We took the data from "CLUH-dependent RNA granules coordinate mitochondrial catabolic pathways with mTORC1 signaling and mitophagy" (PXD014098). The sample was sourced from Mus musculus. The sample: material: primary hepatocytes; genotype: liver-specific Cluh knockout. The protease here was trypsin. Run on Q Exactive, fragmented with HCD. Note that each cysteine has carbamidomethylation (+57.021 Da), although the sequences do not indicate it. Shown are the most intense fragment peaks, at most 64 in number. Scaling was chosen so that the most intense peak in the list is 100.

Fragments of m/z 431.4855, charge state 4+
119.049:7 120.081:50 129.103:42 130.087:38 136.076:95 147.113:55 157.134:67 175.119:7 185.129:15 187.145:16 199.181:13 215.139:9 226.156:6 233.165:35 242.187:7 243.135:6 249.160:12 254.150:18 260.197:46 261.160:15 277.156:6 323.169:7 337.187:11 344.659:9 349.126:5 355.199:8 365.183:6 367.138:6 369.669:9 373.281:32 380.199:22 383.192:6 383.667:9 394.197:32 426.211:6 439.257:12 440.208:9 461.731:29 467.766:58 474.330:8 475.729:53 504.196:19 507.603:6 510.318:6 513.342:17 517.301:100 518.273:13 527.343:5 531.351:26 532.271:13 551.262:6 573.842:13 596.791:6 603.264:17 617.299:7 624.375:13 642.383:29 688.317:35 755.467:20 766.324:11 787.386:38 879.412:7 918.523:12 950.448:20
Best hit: ALNDHHVYLEGTLLK
Confidence in the match: secure, 99%
Modified residues: none; Chemical formula: C78H123N21O23; Precursor mass error: +1.6 ppm; Backbone bonds with an ion: 11 of 14; Taxon: Mus musculus; Order taken from the database: A1-L2, N3-H5
Labelled peaks: 136.076 imm(Y) | 157.134 a2 | 147.113 y1 | 475.729 b8++ | 260.197 y2 | 129.103 y1-H2O | 130.087 y1-NH3 | 787.386 b7 | 688.317 b6 | 373.281 y3 | 394.197 b7++ | 642.383 y6-H2O | 531.351 y5 | 950.448 b8 | 755.467 y7-H2O | 504.196 internal NDHH | 513.342 y5-H2O | 187.145 y3++ | 185.129 b2 | 532.271 b9++ | 249.160 internal YL-CO | 918.523 y8-H2O | 215.139 internal TL | 344.659 b6++ | 474.330 y4 | 242.187 y2-H2O | 596.791 b10++ | 551.262 b5 | 367.138 internal NDH | 243.135 internal LE | 277.156 internal YL